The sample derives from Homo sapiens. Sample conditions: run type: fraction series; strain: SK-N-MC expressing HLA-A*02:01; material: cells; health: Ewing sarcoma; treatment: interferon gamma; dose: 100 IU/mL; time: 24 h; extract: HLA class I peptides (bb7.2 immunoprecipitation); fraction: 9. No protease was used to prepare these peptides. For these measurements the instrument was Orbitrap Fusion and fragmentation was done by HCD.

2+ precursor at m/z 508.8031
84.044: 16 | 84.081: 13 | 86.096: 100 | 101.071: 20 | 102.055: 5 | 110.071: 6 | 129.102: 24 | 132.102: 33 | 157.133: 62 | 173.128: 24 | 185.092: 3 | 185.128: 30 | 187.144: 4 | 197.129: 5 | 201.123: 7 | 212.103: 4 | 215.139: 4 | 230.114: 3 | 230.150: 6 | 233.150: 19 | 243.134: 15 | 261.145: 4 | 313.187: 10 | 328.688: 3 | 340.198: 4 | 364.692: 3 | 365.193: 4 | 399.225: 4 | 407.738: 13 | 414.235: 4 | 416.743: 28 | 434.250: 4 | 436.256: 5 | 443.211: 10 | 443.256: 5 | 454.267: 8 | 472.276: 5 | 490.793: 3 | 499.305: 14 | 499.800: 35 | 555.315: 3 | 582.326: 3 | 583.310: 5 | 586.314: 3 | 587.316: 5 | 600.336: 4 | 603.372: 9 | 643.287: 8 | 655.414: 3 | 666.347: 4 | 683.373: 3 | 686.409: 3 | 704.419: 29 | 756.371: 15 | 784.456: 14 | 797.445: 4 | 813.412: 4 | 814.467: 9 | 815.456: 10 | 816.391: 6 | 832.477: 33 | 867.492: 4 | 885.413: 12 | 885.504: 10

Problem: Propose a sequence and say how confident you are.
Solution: ALQTKLETL
Probability: 99%
Not ruled out: none

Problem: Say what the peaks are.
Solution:
imm(L/I)	86.096
a2	157.133
precursor-18(2+)	499.800
y7	832.477
y1	132.102
b2	185.128
y6	704.419
y7(2+)	416.743
imm(Q)	101.071
y2	233.150
imm(E-18)	84.044
LE internal	243.134
b7	784.456
imm(K-17)	84.081
y7-18(2+)	407.738
b3	313.187
b8	885.504
y7-17	815.456
y5	603.372
y7-18	814.467
TK internal	230.150
b8(2+)	443.256
imm(E)	102.055
TKLE internal	472.276
y2-18	215.139
QT-18 internal	212.103
b8-18	867.492
b8-18(2+)	434.250
b4	414.235
b6	655.414
QT internal	230.114
y6-18	686.409

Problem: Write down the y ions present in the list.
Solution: y1, y2, y5, y6 and y7.

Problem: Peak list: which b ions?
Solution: b2, b3, b4, b6, b7 and b8.